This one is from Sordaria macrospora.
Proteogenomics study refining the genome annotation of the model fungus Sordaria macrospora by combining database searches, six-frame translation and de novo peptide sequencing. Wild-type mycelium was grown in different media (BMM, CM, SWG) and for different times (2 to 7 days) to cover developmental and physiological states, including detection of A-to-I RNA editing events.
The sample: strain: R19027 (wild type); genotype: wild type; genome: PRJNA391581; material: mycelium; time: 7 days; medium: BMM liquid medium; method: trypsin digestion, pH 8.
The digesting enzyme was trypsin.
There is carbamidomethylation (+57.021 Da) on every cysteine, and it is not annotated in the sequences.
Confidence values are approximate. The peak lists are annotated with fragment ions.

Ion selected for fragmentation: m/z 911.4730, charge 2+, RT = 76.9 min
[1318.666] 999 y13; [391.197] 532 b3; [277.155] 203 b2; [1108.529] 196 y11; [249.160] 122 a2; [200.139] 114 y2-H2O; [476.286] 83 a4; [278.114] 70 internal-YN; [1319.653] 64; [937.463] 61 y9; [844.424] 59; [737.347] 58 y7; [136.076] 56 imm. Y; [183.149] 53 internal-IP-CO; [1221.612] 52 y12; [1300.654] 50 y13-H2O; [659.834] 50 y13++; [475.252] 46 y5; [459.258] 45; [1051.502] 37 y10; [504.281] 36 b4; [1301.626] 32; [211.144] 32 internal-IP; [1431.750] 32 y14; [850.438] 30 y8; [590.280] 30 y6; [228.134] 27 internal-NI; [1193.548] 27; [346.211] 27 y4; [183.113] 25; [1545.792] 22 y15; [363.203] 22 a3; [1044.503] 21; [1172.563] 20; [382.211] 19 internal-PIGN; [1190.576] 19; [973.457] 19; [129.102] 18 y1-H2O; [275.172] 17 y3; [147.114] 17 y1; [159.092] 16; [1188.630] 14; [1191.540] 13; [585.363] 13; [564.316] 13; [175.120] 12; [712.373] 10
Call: LYNIPIGNSLFDEAGAK (confident)
Formula: C83H128N20O26 | Theoretical neutral mass: 1820.9309 Da | Intensity explained: 88% | Bonds covered: 14 of 16 | Protein match: Phosphoglycerate kinase (SMACR_03048, A0A8S8ZW14) | Species: Sordaria macrospora | Neutral mass: 1820.931 Da | Cleavage: one end was not made by the enzyme